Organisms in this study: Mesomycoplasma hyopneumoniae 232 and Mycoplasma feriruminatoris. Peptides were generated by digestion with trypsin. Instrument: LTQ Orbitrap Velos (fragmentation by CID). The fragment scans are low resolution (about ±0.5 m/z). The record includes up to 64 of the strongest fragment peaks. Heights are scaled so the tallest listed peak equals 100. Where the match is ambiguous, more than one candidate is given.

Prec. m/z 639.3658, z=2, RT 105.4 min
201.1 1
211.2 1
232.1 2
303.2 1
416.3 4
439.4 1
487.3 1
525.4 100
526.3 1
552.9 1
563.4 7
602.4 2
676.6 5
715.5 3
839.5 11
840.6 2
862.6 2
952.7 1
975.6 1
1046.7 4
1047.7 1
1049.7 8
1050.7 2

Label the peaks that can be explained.
y9++ 525.4, y7+ 839.5, y9+ 1049.7, y5+ 563.4, y6+ 676.6, b9+ 1046.7, y4+ 416.3, b6+ 715.5, b5+ 602.4, y9+ isotope 1050.7, b7+ 862.6, y7+ isotope 840.6, b9+ isotope 1047.7, y3+ 303.2, b8+ 975.6, b2-H2O+ 211.2

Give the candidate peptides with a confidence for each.
DIPIYIFIAGR - high

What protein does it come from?
Hexulose-6-phosphate synthase (sgaH, Q600L4, Mesomycoplasma hyopneumoniae), residues 188 to 198.

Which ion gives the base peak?
It is y9++ at m/z 525.4: the last 9 residues (PIYIFIAGR), charge 2+.

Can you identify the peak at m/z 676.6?
That peak, m/z 676.6, is y6+: the last 6 residues (IFIAGR), charge 1+.

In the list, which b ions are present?
b5, b6, b7, b8 and b9.